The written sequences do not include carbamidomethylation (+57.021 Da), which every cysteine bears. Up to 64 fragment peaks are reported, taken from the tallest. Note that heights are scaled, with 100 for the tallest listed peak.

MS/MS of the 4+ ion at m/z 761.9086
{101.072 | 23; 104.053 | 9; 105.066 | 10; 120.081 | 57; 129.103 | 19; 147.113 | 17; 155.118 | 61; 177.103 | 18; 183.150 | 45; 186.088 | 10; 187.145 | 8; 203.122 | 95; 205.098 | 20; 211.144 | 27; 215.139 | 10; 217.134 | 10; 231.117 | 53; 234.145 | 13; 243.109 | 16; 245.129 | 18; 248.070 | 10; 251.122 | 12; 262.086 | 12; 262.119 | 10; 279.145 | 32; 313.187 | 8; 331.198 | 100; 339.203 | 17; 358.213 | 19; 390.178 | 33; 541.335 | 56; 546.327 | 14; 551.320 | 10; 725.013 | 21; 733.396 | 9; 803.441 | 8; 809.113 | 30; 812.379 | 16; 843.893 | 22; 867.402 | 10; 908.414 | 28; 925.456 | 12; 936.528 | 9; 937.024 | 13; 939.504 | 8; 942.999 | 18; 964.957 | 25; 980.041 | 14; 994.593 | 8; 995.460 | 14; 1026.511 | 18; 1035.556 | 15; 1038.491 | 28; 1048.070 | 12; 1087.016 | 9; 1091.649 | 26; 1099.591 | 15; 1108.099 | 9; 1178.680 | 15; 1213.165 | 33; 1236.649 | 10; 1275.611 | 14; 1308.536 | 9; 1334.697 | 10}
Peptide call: VMFGGQPIQQSPFHVNVSPPKIDPIPSK
Probability: 90%
Runners-up: none close
Mods: none
Elemental formula: C140H218N36O38S
Monoisotopic mass: 3043.5953 Da
Matched intensity: 66%
Bonds covered: 12 of 27
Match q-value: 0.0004
Precursor neutral mass: 3043.605 Da
Annotation: 147.113 [y1 +K], 234.145 [y2 +S], 331.198 [y3 +P], 541.335 [y5 +PI], 994.593 [y9], 1091.649 [y10 +P], 546.327 [y10++], 1178.680 [y11 +S], 936.528 [y17++], 980.041 [y18++ +S], 1108.099 [y20++ +QQ], 1213.165 [y22++ +PI], 809.113 [y22+++], 231.117 [b2 +VM], 129.103 [y1-H2O], 313.187 [y3-H2O], 1035.556 [y19-NH3++], 1099.591 [y20-NH3++], 925.456 [b17-NH3++], 203.122 [a2], 177.103 [internal FG-CO], 183.150 [internal PI-CO], 186.088 [internal GQ], 205.098 [internal FG], 211.144 [internal PI], 217.134 [internal PF-CO], 243.109 [internal GGQ], 245.129 [internal PF], 262.119 [internal FGG], 339.203 [internal QPI], 390.178 [internal FGGQ], 551.320 [internal PPKID], 101.072 [immonium Q], 104.053 [immonium M], 120.081 [immonium F], 937.024 [y17++ iso1]

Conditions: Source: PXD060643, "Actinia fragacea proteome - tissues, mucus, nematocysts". Source organism: Actinia fragacea. Experimental condition: extract: SDT buffer protein extract, trypsin digest. The proteins underwent trypsin digestion. Spectra from Q Exactive HF, fragmentation method HCD.